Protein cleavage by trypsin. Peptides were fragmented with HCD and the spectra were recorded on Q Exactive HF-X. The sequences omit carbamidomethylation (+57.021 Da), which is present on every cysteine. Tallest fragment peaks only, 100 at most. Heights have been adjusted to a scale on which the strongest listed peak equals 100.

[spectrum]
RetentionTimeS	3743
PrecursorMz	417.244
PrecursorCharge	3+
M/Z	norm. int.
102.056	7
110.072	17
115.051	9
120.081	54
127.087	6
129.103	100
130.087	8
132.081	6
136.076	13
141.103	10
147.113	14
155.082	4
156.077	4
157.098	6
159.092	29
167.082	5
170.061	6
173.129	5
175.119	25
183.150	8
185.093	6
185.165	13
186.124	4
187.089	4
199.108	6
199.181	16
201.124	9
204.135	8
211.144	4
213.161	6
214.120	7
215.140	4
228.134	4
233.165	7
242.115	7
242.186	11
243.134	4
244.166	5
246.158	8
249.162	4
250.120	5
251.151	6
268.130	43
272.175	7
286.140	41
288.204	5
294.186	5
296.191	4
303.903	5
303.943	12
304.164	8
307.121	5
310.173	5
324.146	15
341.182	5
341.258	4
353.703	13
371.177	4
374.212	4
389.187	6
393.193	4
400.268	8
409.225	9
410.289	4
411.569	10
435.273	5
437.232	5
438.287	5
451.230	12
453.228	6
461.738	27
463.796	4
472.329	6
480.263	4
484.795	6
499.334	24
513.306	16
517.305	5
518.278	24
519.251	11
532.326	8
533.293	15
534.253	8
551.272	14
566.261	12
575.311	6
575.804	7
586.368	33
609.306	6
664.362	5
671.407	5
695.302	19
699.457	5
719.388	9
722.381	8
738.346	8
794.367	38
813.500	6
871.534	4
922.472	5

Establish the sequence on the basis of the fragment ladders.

The neutral mass of the precursor (m/z 417.244, 3+) is 1248.710 Da.

The y ladder begins at 19.018 (water plus a proton) and is read from the C-terminus:
y1 147.113: +128.095 = K
y2 244.166: +97.053 = P
y3 400.268: +156.102 = R
y4 499.334: +99.066 = V
y5 586.368: +87.034 = S
y6 699.457: +113.089 = L/I
y7 813.500: +114.043 = N
Spacing between the final y ion and MH+: 436.22 = a gap of unknown composition

The b-ion series, read from the N-terminus, with a start of 1.007 (one proton):
b2 324.146: +323.139 = possibly H + W
b3 437.232: +113.086 = L/I
b4 551.272: +114.040 = N
b5 664.362: +113.090 = L/I

Putting the steps together: [323.139]LNLSVRPK. This is not a full sequence. Each L may be isoleucine.

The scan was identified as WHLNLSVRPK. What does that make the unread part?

- WH: calculated 323.138, observed 323.139
The peptide's calculated mass is 1248.709 Da.

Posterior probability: 99%
Assigned peaks: {"y1-H2O": 129.103, "y5": 586.368, "imm. W": 159.092, "y4": 499.334, "imm. H": 110.072, "b2": 324.146, "y1": 147.113, "b4": 551.272, "prec-NH3+++": 411.569, "y1-NH3": 130.087, "b4-NH3": 534.253, "y3": 400.268, "y9++": 532.326, "y7": 813.500, "y2": 244.166, "b3": 437.232, "b5": 664.362, "y6": 699.457, "y8++": 463.796}
Likely interfering peptide: GGVLKVEDFER [z=3] - b2 115.051, y1 175.119, b3 214.120, y2 304.164, y3 451.230, y4 566.261, y5 695.302, y6 794.367, y7 922.472